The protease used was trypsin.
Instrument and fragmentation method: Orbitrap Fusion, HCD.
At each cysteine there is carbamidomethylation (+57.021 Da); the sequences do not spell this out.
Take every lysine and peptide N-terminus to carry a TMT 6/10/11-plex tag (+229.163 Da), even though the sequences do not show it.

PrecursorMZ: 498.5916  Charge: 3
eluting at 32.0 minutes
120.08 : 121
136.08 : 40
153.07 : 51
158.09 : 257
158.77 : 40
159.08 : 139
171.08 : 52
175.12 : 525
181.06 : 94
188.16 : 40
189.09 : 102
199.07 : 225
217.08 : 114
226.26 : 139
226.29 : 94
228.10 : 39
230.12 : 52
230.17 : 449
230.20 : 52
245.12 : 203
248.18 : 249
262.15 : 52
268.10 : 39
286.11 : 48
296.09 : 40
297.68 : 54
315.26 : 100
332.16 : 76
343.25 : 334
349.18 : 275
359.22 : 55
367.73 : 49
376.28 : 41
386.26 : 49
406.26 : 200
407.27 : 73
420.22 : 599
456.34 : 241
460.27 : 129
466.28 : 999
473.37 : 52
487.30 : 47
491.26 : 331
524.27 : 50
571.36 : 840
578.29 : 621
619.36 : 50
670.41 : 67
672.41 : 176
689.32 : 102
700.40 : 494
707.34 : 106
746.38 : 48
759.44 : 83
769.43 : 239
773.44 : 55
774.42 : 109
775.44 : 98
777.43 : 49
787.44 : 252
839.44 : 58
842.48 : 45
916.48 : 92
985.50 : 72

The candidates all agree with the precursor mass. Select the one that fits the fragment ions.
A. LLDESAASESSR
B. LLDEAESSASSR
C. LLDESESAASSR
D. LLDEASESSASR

Which one? C, LLDESESAASSR.

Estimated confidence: 99%
Ion assignments:
175.12  y1
262.15  y2
349.18  y3
420.22  y4
491.26  y5
578.29  y6
707.34  y7
343.25  b1
456.34  b2
571.36  b3
700.40  b4
787.44  b5
916.48  b6
158.09  y1-NH3
245.12  y2-NH3
332.16  y3-NH3
689.32  y7-H2O
769.43  b5-H2O
985.50  b7-H2O
315.26  a1
672.41  a4
759.44  a5
159.08  internal SA
189.09  internal ES-CO
199.07  internal ES-H2O
217.08  internal ES
230.17  tag ion